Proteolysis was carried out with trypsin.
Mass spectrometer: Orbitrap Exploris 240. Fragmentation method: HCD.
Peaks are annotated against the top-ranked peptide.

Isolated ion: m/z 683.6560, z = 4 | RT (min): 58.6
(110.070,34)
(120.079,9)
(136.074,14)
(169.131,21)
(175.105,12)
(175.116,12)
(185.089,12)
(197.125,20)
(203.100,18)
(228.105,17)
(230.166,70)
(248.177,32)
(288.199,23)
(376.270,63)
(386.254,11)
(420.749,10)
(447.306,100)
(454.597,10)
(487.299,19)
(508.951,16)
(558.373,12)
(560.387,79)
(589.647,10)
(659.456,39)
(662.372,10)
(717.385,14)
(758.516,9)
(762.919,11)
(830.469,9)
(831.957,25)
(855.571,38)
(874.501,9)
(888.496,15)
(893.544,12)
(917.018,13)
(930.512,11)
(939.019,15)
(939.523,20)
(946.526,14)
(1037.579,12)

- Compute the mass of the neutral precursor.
  Neutral mass = 4 × (m/z − 1.00728) = 2730.595 Da.

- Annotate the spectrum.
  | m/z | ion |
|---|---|
| 376.270 | y1 |
| 447.306 | y2 |
| 560.387 | y3 |
| 659.456 | y4 |
| 758.516 | y5 |
| 855.571 | y6 |
| 893.544 | y12(2+) |
| 203.100 | b2 |
| 946.526 | b7 |
| 831.957 | b11(2+) |
| 888.496 | b12(2+) |
| 939.019 | b13(2+) |
| 185.089 | b2-H2O |
| 930.512 | b13-NH3(2+) |
| 175.105 | a2 |
| 169.131 | int. PV-CO |
| 197.125 | int. PV |
| 487.299 | int. K[TMT6plex]E |
| 558.373 | int. TVK[TMT6plex] |
| 717.385 | int. TEEK[TMT6plex] |
| 230.166 | cleaved tag |
| 939.523 | b13(2+) 13C |

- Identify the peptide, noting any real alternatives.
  {"TTVK[TMT6plex]ESATEEK[TMT6plex]LTPVVLAK[TMT6plex]": "99%"}

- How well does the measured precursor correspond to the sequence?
  The calculated m/z comes out at 683.6661, for an error of -14.7 ppm.